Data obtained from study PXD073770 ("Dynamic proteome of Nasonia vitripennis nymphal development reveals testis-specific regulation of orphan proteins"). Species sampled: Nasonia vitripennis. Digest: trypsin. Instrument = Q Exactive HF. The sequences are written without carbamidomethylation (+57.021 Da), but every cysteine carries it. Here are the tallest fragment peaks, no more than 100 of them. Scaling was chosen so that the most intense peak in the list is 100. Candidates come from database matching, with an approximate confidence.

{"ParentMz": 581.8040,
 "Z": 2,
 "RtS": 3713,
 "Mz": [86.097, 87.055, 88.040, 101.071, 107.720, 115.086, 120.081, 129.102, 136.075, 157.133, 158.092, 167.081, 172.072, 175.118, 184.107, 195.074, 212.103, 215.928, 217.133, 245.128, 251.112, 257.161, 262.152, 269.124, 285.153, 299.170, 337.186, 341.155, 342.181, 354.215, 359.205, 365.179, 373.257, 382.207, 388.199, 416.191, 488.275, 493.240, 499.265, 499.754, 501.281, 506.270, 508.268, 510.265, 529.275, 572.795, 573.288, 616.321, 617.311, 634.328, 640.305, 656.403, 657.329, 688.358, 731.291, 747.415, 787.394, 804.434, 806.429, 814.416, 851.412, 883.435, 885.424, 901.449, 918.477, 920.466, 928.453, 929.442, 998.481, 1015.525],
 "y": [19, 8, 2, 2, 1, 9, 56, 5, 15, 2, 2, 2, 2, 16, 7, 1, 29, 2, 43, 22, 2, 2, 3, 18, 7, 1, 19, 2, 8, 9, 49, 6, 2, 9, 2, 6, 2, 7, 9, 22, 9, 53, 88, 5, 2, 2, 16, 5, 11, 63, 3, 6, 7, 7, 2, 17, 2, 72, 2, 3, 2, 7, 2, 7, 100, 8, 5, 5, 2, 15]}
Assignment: FPNGLQFPSR
Chance of being right: 99%
Mods: none
Molecular formula: C54H79N15O14
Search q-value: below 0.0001
Protein match: Uncharacterized protein (100118565, A0A7M6UW47)
Position in protein: 301-310
Species: Nasonia vitripennis
Residues whose order the peaks leave open: none
Ions assigned: 86.097 (immonium L/I) | 87.055 (immonium N) | 101.071 (immonium Q) | 120.081 (immonium F) | 158.092 (y1-NH3) | 172.072 (int NG) | 175.118 (y1) | 184.107 (int PN-CO) | 212.103 (int PN) | 217.133 (a2) | 245.128 (b2) | 262.152 (y2) | 269.124 (int PNG) | 285.153 (int NGL) | 299.170 (int GLQ) | 359.205 (y3) | 382.207 (int PNGL) | 388.199 (a4) | 416.191 (b4) | 499.265 (y9-H2O++) | 499.754 (y9-NH3++) | 501.281 (a5) | 506.270 (y4) | 508.268 (y9++) | 510.265 (int PNGLQ) | 529.275 (b5) | 572.795 (prec-H2O++) | 573.288 (prec-NH3++) | 616.321 (y5-H2O) | 634.328 (y5) | 640.305 (b6-NH3) | 657.329 (b6) | 747.415 (y6) | 804.434 (y7) | 883.435 (b8-H2O) | 901.449 (b8) | 918.477 (y8) | 1015.525 (y9)